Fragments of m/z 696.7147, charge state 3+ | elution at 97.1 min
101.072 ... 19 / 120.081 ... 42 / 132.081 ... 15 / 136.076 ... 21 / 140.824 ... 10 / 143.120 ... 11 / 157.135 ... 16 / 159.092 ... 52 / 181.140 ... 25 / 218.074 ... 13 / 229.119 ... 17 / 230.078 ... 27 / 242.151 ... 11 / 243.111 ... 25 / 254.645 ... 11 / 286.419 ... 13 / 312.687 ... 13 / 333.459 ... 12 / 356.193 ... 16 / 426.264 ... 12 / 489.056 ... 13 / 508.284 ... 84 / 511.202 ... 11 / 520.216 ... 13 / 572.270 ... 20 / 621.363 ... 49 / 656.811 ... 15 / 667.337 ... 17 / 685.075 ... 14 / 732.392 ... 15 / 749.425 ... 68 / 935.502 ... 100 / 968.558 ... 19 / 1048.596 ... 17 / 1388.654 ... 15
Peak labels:
181.140 y1+ +R(+6.02)
508.284 y4+ +PTE
254.645 y4++
621.363 y5+ +L
749.425 y6+ +Q
935.502 y7+ +W
1048.596 y8+ +L
230.078 b2+ +DN
572.270 b5+ +TQL
732.392 y6-NH3+
667.337 b6-H2O+
242.151 QL internal
243.111 NQ internal
356.193 INQ internal
101.072 imm. Q
159.092 imm. W
Leading candidate: DNTQLLINQLWQLPTER(+6.02) (99%)
Precursor error: +5.5 ppm; Backbone bonds with an ion: 8 of 16; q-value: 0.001; Taxon: Homo sapiens

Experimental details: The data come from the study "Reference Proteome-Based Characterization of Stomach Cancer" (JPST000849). The sample analysed here came from Homo sapiens. Experimental condition: strain: SNU-16; material: cells; health: stomach cancer; fraction: fraction 6. Protein digestion was performed with trypsin. Instrument: Q Exactive; fragmentation: HCD.